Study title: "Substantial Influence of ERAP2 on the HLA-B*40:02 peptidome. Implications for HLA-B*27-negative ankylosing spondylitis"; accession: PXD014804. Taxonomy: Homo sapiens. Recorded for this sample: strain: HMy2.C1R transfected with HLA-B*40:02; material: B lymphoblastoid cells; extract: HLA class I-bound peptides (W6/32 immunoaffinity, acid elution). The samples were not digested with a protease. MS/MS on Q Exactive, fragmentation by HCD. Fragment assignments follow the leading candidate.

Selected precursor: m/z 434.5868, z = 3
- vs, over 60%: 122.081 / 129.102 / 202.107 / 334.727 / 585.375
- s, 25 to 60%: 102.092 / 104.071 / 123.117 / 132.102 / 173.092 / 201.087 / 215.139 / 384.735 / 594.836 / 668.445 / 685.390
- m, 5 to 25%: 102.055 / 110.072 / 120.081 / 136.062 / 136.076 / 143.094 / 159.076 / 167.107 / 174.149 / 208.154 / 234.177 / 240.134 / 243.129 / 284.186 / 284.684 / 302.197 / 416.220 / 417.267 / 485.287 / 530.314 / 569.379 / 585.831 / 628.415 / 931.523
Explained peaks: y(1) 132.102, y(7) 931.523, y(8)^2+ 530.314, y(9)^2+ 594.836, b(9)^2+ 585.831, a(2) 215.139, immonium E 102.055
Top hit: LEKWLKEDKL (confidence 90%)
Mods: none; Formula: C61H100N14O17; Calculated monoisotopic mass: 1300.7391 Da; Mass error: -0.4 ppm; Explained intensity: 14%; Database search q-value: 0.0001; Residues the ladder does not order: W4-K9